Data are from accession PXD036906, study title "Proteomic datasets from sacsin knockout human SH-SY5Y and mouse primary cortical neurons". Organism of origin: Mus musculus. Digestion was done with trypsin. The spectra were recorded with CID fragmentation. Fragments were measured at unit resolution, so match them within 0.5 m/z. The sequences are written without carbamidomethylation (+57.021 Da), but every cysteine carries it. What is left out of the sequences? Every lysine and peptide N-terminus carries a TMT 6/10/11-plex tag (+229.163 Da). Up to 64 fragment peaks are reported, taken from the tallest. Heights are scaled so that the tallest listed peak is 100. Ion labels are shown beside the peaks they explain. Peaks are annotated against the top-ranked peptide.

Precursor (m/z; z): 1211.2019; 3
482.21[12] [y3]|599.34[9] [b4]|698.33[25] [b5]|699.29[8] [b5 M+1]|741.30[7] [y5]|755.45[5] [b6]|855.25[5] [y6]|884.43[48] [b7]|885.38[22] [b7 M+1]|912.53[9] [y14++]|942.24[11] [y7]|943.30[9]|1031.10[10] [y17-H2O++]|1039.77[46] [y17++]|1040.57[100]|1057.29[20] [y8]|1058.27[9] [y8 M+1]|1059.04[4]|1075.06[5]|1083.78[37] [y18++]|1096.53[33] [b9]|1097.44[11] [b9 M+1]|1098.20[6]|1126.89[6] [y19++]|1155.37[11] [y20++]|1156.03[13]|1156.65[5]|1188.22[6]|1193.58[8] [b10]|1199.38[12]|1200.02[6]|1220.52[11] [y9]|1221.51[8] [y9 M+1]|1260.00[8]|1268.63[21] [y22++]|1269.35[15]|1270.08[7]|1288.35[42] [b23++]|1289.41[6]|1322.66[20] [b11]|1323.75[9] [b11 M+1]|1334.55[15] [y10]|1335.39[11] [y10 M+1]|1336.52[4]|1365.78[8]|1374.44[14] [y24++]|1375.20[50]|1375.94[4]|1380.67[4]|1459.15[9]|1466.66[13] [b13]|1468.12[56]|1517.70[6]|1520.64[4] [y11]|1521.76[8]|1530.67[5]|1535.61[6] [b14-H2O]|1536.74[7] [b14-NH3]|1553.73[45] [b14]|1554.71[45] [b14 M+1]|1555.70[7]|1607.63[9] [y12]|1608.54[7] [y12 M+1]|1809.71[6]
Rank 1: QAGLVGEPDPEGSSPGTSESWNYDSNCVFCR, probability 99%
Calculated monoisotopic mass: 3630.5830 Da; Error: +0.2 ppm; Share of listed intensity explained: 63%; Bonds covered: 20 of 30; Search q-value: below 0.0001; Species: Mus musculus; Order taken from the database: Q1-L4, P8-D9, P15-T17, S18-E19, C27-V28, F29-R31